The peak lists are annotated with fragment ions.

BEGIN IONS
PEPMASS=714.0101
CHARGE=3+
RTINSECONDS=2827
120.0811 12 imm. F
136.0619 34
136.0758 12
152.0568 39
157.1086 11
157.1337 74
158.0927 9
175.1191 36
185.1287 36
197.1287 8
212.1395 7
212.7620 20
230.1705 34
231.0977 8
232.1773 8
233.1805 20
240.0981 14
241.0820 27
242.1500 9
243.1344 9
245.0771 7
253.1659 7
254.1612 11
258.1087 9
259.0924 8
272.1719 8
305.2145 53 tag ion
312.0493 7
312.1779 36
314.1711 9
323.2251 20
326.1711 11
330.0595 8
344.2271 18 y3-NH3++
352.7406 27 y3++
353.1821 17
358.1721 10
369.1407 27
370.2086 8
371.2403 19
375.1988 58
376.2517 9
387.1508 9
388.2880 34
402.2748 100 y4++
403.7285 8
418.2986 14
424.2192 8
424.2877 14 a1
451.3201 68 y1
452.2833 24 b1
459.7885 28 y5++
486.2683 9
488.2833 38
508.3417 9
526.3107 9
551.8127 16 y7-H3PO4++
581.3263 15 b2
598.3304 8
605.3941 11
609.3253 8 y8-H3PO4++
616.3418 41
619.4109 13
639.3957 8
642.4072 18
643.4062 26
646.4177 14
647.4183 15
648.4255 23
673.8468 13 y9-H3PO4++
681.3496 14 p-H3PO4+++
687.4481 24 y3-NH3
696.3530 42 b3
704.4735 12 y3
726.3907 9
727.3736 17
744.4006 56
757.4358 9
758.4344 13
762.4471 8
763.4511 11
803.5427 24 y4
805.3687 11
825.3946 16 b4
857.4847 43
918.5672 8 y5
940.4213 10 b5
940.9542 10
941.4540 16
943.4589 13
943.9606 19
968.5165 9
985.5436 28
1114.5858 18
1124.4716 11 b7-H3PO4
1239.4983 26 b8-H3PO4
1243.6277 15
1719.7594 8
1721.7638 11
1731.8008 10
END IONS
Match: (+304.21)-FEDEDS(+79.97)DDVPRK(+304.21) - secure
Mods: a TMTpro tag on the N-terminus, phosphorylation on S6 and a TMTpro tag on K12
Calculated mass: 2139.0018 Da
Intensity explained: 30%
Cleavages seen: 9 of 11
Taxon: Mus musculus
Neutral mass: 2139.008 Da
Order not shown by the fragments: S6-D7, P10-R11

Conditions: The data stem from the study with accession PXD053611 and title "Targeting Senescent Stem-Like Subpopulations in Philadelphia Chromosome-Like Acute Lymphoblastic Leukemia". The sample was obtained from Mus musculus. Recorded for this sample: run type: fraction series; material: leukemia cells from xenograft; health: CRLF2-rearranged Ph-like B-cell acute lymphoblastic leukemia; treatment: ruxolitinib in vivo; extract: TiO2 phosphopeptide enrichment; mixed channels: ruxolitinib 0, 3, 7, 28, 56 days in two xenograft models; fraction: 4. Protease for the digest: trypsin. Spectra were recorded on Q Exactive HF using HCD fragmentation.